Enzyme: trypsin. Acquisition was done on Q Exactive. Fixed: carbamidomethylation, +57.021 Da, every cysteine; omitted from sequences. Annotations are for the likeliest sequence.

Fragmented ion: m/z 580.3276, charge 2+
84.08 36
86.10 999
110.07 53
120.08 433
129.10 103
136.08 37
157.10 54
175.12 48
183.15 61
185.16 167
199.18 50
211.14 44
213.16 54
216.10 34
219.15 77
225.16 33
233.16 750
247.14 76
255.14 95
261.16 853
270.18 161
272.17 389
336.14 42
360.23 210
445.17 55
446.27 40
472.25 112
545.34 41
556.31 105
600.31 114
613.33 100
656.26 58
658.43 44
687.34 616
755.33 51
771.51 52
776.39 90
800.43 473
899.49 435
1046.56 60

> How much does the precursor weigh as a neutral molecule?
1158.641 Da, i.e. (m/z − 1.00728) × 2.

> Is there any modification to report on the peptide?
No, none.

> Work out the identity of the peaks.
y1+ +R at 175.12, y2+ +P at 272.17, y4+ +AE at 472.25, y5+ +Q at 600.31, y6+ +S at 687.34, y7+ +I at 800.43, y8+ +V at 899.49, y9+ +F at 1046.56, b2+ +IF at 261.16, b3+ +V at 360.23, y2-NH3+ at 255.14, a2+ at 233.16, int(VI-CO) at 185.16, int(VI) at 213.16, int(SQ) at 216.10, int(FV-CO) at 219.15, int(FV) at 247.14, imm L/I at 86.10, imm F at 120.08

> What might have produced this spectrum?
IFVISQAEPR
Confidence: near certain

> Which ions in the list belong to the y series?
y1, y2, y4, y5, y6, y7, y8 and y9.

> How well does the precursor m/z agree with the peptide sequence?
We calculate m/z 580.3271, so the error is +0.8 ppm.

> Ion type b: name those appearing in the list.
b2 and b3.